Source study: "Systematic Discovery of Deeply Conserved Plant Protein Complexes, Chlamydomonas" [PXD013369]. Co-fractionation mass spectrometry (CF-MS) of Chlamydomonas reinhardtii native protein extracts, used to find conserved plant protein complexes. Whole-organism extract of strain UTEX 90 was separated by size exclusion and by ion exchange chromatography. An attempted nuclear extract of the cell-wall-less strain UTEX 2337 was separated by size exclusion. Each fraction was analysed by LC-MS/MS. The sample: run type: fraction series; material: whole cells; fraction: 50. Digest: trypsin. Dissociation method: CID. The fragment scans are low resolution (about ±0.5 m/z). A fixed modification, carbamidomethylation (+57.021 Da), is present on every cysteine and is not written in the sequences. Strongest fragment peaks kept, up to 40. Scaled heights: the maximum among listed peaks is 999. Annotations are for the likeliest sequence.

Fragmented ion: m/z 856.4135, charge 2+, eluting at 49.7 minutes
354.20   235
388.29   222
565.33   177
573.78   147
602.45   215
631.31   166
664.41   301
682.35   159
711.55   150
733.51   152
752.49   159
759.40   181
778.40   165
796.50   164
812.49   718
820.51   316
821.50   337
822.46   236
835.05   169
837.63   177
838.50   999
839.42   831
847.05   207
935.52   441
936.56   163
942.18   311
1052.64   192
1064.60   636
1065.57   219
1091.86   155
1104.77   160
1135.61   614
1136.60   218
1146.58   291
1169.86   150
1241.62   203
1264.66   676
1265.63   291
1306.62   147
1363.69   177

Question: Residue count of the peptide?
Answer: Length: 16 residues.

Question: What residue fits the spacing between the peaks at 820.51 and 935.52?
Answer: They sit 115.01 apart, and that matches aspartate (D) (residue mass 115.03).

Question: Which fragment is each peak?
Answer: y4 388.29, y6 602.45, b6-NH3 631.31, y13 2+ 682.35, y7 733.51, b7-H2O 759.40, y8 820.51, y9 935.52, y9 13C 936.56, y10 1064.60, y10 13C 1065.57, y11 1135.61, y11 13C 1136.60, y12 1264.66, y12 13C 1265.63, b12-H2O 1306.62, y13 1363.69

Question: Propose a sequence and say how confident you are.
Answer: SFNVEAEDSMTIGALK
Reliability: 99%
Runners-up: n/a

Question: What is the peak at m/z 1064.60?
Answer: The peak at m/z 1064.60 is y10: the last 10 residues (EDSMTIGALK), charge 1+.

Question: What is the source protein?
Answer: Ubiquitin receptor RAD23 (CHLRE_08g366400v5, A0A2K3DGX6), residues 12 to 27.

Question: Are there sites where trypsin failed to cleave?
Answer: No missed cleavages.

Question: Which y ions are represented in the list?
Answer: y4, y6, y7, y8, y9, y10, y11, y12 and y13.